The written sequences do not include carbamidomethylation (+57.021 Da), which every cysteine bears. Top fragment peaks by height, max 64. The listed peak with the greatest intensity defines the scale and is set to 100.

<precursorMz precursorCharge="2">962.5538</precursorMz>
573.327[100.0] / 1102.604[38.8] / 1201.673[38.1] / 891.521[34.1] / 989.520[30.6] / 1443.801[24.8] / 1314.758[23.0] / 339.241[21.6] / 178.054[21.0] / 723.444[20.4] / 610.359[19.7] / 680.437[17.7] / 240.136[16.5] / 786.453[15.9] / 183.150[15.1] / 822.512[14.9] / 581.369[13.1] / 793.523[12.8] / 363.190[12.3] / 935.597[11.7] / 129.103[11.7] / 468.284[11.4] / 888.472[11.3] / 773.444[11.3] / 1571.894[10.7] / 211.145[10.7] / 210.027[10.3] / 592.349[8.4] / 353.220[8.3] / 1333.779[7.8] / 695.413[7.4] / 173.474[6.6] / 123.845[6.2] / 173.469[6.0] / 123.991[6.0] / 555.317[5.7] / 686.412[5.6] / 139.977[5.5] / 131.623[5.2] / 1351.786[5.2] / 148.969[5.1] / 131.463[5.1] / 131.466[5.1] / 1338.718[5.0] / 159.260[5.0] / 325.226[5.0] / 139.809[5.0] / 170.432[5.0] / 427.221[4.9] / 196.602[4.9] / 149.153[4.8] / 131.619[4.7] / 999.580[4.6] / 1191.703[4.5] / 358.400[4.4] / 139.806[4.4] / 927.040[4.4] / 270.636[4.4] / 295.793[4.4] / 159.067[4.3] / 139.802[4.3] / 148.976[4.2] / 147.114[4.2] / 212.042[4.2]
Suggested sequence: AAPIKEIVITDSIPLSEK
Confidence in the match: very high, 99%
Close rivals: none
Molecular formula: C87H150N20O28
Calculated mass: 1923.0928 Da
Mass error: +0.1 ppm
Share of listed intensity explained: 77%
Protein's organism: Kuenenia stuttgartiensis
Peptide ends: one end was not made by the enzyme
Stretches of unproven order: P14-L15, S16-E17
Annotation: 573.33 y5, 1102.60 y10, 1201.67 y11, 891.52 y16^2, 989.52 y9, 1443.80 y13, 1314.76 y12, 339.24 int PIK, 723.44 b7, 610.36 b6, 680.44 int PIKEIV, 240.14 b3, 786.45 y14^2, 183.15 int PI-28, 822.51 b8, 581.37 int PIKEI, 363.19 y3, 935.60 b9, 129.10 y1-18, 468.28 int PIKE, 888.47 y8, 773.44 y7, 1571.89 y14, 211.15 int PI, 592.35 b6-18, 353.22 b4, 1333.78 b13-18, 555.32 y5-18, 686.41 y6, 1351.79 b13, 325.23 a4, 427.22 int PLSE, 927.04 y17^2, 147.11 y1

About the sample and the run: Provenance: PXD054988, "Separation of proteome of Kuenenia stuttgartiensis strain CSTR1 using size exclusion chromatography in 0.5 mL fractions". The biological material was derived from Candidatus Kuenenia stuttgartensis. Conditions of this sample: run type: fraction series; strain: CSTR1; material: cell extract; extract: size exclusion fraction F17 (0.5 mL); fraction: F17. Proteins were cut into peptides with trypsin. Instrument: Orbitrap Fusion; fragmentation: HCD.